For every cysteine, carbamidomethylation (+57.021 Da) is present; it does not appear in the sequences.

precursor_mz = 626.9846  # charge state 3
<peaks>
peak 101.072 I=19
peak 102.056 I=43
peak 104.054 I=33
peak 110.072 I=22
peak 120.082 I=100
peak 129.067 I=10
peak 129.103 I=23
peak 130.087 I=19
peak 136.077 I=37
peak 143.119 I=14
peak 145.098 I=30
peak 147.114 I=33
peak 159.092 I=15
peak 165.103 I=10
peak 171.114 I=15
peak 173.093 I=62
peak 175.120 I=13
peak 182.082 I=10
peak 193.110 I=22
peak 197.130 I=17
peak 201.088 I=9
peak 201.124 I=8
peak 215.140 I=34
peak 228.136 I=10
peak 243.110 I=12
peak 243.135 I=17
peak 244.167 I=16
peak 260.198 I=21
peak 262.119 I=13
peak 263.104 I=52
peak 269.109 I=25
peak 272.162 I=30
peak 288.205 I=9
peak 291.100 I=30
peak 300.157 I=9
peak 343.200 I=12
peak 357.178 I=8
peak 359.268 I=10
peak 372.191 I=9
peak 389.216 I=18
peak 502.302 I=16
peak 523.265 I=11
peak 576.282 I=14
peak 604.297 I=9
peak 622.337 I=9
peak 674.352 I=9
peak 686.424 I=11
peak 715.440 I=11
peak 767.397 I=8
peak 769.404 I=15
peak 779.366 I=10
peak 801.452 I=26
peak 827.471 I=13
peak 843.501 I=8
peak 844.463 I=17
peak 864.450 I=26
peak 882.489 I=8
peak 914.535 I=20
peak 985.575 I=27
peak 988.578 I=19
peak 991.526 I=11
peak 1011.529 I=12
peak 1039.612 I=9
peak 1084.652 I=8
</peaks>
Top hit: YGLNQMAEEQENLVLK [90%]
Chemical formula: C81H131N21O28S
Calculated monoisotopic mass: 1877.9193 Da
Intensity explained: 22%
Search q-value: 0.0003
Neutral mass: 1877.932 Da
Annotated peaks:
y_1	147.114
y_2	260.198
y_3	359.268
y_6	715.440
y_7	843.501
b_5	576.282
y_1-H2O	129.103
y_1-NH3	130.087
immonium Q	101.072
immonium E	102.056
immonium M	104.054
immonium Y	136.077

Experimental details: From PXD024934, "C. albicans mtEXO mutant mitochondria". The material is from Candida albicans. Sample conditions: material: isolated mitochondria; extract: FASP trypsin digest. Proteolytic enzyme: trypsin. Acquisition: HCD on LTQ Orbitrap Elite.